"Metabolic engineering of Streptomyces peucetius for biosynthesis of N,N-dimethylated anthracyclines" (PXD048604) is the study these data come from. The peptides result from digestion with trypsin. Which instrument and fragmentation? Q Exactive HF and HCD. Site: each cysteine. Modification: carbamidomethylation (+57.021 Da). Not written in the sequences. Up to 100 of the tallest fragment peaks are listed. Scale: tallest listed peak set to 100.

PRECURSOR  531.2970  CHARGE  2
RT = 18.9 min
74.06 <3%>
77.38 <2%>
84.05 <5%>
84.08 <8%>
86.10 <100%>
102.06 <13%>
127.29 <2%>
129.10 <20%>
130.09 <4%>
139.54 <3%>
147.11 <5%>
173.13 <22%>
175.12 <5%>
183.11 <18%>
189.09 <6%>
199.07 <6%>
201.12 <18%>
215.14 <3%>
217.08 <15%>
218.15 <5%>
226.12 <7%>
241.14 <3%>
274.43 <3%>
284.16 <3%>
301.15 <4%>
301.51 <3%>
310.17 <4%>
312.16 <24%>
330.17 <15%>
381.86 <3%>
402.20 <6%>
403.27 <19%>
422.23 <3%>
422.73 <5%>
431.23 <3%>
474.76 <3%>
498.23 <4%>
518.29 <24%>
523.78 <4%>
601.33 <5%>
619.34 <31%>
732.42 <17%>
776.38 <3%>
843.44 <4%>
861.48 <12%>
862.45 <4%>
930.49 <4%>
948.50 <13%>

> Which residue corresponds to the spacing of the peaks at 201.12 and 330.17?
A gap of 129.05 fits glutamate (E), residue mass 129.04.

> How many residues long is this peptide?
10 residues in total.

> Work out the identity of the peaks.
y1 +K	147.11
y2 +A	218.15
y4 +GK	403.27
y5 +N[+0.9840]	518.29
y6 +T	619.34
y6^2+	310.17
y7 +L	732.42
y8 +E	861.48
y9 +S	948.50
y9^2+	474.76
b2 +IS	201.12
b3 +E	330.17
y1-H2O	129.10
y1-NH3	130.09
y6-H2O	601.33
y9-H2O	930.49
b2-H2O	183.11
b3-H2O	312.16
a2	173.13
internal SE-CO	189.09
internal SE-H2O	199.07
internal LT	215.14
internal SE	217.08
internal N[+0.9840]GK	301.15
internal TN[+0.9840]GK	402.20
imm T	74.06
imm E-H2O	84.05
imm K-NH3	84.08
imm L/I	86.10
imm E	102.06

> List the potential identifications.
ISELTN[+0.9840]GKAK (confidence 0.99)

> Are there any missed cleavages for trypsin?
1 found, after K8.

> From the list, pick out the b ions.
b2 and b3.